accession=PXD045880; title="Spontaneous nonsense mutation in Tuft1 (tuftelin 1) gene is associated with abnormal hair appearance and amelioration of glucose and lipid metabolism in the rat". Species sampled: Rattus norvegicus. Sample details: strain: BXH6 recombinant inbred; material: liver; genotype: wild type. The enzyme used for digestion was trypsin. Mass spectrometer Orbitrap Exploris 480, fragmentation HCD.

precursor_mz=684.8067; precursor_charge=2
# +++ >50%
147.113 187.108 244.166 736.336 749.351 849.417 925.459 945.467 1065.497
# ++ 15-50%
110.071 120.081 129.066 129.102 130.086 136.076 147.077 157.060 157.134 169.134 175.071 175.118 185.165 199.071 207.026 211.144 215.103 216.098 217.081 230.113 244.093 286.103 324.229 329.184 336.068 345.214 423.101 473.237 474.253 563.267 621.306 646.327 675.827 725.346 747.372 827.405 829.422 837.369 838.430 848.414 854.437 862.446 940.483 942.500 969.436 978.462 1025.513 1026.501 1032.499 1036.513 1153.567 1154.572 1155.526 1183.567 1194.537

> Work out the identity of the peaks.
147.11 y1
244.17 y2
345.21 y3
474.25 y4
736.34 y6
849.42 y7
978.46 y8
1065.50 y9
1194.54 y10
175.07 b2
129.10 y1-H2O
130.09 y1-NH3
157.06 b2-H2O
286.10 b3-H2O
147.08 a2

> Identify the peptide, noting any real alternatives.
1. SSESELC(mmts)IETPK | confident, 99%

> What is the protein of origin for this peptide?
E3 ubiquitin-protein ligase HUWE1 (Huwe1, P51593), residues 3310 to 3321; it is shared, with other genes numbering 1.

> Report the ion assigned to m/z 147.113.
The identity of the m/z 147.113 peak is y1: the last residue (K), charge 1+.

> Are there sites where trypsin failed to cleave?
No.

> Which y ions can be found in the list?
y1, y2, y3, y4, y6, y7, y8, y9 and y10.